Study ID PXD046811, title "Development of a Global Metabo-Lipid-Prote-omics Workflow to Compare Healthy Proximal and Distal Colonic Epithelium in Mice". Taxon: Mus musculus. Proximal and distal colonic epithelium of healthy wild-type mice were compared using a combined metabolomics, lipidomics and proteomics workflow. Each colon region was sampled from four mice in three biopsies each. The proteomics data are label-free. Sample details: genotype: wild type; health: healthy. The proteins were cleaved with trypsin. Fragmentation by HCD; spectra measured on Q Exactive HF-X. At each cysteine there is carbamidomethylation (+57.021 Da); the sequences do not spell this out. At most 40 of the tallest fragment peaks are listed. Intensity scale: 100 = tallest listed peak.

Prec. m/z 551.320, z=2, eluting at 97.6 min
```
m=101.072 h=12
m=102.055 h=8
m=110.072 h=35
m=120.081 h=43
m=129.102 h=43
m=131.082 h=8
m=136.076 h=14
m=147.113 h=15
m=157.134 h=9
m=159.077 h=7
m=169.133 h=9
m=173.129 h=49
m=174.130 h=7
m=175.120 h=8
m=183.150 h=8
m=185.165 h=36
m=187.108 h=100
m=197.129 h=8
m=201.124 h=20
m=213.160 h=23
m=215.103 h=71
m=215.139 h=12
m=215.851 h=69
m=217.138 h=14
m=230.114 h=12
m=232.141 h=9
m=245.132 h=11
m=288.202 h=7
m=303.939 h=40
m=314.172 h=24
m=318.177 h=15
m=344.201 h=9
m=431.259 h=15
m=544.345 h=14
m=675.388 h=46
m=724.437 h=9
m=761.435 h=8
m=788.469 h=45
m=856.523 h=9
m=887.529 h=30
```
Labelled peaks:
- y1, 147.113
- y3, 318.177
- y4, 431.259
- y5, 544.345
- y6, 675.388
- y7, 788.469
- y8, 887.529
- b2, 215.103
- b3, 314.172
- y1-18, 129.102
- a2, 187.108
- VI-28 internal, 185.165
- VI internal, 213.160
- IM-28 internal, 217.138
- IM internal, 245.132
- VIM internal, 344.201
Suggested sequence: DVVIMLLGNK, probability 50%; else DVVLMLLGNK, probability 50%
Leucine and isoleucine cannot be told apart here.
Observed mass: 1100.625 Da